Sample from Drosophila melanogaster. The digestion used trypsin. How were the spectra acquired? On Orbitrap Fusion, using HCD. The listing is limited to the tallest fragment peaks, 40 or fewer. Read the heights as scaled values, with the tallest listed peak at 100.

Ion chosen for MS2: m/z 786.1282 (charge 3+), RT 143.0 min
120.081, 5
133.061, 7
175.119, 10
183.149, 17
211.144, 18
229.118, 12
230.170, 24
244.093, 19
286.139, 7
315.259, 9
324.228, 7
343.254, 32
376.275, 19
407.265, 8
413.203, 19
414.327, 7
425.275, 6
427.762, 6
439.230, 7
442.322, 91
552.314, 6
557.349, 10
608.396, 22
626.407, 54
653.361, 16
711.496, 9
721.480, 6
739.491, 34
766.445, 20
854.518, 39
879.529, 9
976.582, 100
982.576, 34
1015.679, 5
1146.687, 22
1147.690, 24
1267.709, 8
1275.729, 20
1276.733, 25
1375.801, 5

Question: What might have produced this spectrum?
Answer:
- [+229.1629]-LVPSIDQVEGLPLLTLYTR (confidence 99%)

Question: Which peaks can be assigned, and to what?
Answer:
976.582 → y8
442.322 → b2
626.407 → b4
854.518 → b6
739.491 → b5
982.576 → b7
343.254 → b1
1276.733 → y11 M+1
230.170 → tag ion
1147.690 → y10 M+1
1146.687 → y10
608.396 → b4-H2O
766.445 → y6
1275.729 → y11
244.093 → int. DQ
413.203 → int. PSID
211.144 → int. LP
183.149 → int. LP-CO
653.361 → y5
229.118 → int. ID
175.119 → y1
315.259 → a1
879.529 → y7
711.496 → a5
1267.709 → b10
324.228 → int. LPL
439.230 → y3
286.139 → int. VEG
414.327 → a2
552.314 → y4
721.480 → b5-H2O
425.275 → int. PLLT